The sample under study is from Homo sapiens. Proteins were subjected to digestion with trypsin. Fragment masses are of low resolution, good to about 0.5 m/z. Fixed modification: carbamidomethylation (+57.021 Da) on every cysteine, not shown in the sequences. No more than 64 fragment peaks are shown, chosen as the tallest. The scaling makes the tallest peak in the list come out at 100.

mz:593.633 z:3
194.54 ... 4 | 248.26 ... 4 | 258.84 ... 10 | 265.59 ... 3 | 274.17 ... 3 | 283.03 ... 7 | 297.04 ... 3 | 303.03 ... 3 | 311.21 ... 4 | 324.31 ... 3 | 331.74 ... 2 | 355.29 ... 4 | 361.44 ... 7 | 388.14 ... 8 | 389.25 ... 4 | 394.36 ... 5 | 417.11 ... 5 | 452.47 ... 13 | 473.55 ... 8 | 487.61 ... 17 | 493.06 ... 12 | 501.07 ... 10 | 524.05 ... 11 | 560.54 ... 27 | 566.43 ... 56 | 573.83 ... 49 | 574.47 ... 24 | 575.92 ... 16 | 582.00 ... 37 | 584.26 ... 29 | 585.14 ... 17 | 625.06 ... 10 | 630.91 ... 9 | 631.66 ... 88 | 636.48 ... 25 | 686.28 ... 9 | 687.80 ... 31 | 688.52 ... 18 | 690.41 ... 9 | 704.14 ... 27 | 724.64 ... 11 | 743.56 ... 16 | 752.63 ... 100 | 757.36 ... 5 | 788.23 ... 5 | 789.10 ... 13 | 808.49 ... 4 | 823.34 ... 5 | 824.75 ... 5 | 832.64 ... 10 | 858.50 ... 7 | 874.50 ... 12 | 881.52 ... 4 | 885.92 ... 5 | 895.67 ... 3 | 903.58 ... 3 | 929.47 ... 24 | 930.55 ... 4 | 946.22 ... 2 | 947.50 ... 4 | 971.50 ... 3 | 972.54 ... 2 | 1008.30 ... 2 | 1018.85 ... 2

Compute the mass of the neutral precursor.
1777.877 Da, which is the difference m/z − 1.00728 multiplied by 3.

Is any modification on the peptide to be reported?
Yes, the peptide is modified: oxidation on M2.

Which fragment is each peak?
y3 +LTK: 361.44
y6 +VDE: 704.14
y7 +K: 832.64
y8 +A: 903.58
y8 2+: 452.47
y9 2+ +A: 487.61
y11 2+ +TA: 573.83
y12 2+ +D: 631.66
y13 2+ +L: 687.80
y14 2+ +E: 752.63
b9: 947.50
y6-H2O: 686.28
y14-H2O 2+: 743.56
b3-NH3: 388.14
b7-NH3: 788.23
b9-H2O: 929.47
b12-H2O 2+: 636.48
b9-H2O 13C: 930.55

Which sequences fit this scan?
QM(ox)ELDTAAAKVDELTK, 99%

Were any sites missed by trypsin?
1, on the C-terminal side of K10.

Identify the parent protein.
RelA-associated inhibitor (PPP1R13L, Q8WUF5), residues 29 to 44.